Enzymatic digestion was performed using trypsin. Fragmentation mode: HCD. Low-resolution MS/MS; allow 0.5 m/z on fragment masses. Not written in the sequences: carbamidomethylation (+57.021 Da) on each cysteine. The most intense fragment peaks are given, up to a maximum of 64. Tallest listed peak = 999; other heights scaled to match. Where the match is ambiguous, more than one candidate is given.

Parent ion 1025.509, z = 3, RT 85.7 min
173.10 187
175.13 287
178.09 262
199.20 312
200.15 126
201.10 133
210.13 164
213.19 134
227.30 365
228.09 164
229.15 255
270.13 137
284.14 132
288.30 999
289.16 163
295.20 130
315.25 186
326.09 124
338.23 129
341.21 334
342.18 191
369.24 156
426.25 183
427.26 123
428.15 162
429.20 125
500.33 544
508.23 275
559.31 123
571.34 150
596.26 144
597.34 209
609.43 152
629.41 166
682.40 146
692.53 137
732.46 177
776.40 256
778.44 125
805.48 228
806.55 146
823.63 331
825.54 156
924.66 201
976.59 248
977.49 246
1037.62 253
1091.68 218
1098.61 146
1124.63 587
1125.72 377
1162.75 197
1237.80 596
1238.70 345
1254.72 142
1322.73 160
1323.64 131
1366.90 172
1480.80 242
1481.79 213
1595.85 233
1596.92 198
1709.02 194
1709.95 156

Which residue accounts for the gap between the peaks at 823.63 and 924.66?
Taking the difference yields 101.03, in agreement with threonine (T), residue mass 101.05.

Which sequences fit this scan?
HSIAVTTLTSAGNIGEDGILSCTFEPDIR - 0.99

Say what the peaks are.
175.13 is y1 | 288.30 is y2 | 315.25 is y5²⁺ | 338.23 is b3 | 500.33 is y4 | 508.23 is b5 | 609.43 is b6 | 629.41 is y5 | 682.40 is a7 | 692.53 is b7-H2O | 776.40 is y6 | 805.48 is b8-H2O | 806.55 is b8-H2O iso1 | 823.63 is b8 | 825.54 is b17-H2O²⁺ | 924.66 is b9 | 1037.62 is y8 | 1124.63 is y9 | 1125.72 is y9 iso1 | 1237.80 is y10 | 1238.70 is y10 iso1 | 1366.90 is b14 | 1709.02 is y15 | 1709.95 is y15 iso1

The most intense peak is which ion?
m/z 288.30, ion y2, the last 2 residues (IR), charge 1+.

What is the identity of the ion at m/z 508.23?
m/z 508.23 is identified as b5, representing the first 5 residues (HSIAV), charge 1+.

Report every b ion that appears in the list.
b3, b5, b6, b8, b9 and b14.

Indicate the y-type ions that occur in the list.
y1, y2, y4, y5, y6, y8, y9, y10 and y15.